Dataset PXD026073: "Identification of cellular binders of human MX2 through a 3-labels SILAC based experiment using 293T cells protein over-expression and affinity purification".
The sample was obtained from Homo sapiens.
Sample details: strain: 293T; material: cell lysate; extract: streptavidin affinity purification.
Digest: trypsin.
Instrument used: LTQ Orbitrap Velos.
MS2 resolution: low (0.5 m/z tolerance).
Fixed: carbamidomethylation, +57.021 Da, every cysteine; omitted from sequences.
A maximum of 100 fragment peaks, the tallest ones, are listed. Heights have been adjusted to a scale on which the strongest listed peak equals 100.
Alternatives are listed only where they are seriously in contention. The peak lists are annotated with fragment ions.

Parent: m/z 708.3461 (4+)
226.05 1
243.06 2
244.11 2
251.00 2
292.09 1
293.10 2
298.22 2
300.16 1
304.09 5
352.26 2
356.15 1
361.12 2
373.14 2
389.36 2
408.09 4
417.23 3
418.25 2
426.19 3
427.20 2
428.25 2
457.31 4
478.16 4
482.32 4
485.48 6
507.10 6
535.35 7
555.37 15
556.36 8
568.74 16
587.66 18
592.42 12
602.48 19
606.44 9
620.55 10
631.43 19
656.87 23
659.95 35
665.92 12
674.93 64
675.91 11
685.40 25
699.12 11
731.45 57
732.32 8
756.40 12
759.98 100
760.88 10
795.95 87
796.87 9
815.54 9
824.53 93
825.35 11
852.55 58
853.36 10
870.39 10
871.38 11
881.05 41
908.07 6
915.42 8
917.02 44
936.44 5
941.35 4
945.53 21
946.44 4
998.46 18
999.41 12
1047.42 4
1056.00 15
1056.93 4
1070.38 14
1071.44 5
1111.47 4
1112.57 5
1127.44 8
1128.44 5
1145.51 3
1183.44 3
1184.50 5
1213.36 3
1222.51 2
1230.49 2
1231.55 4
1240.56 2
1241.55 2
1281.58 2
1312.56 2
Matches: no confident match
Observed mass: 2829.355 Da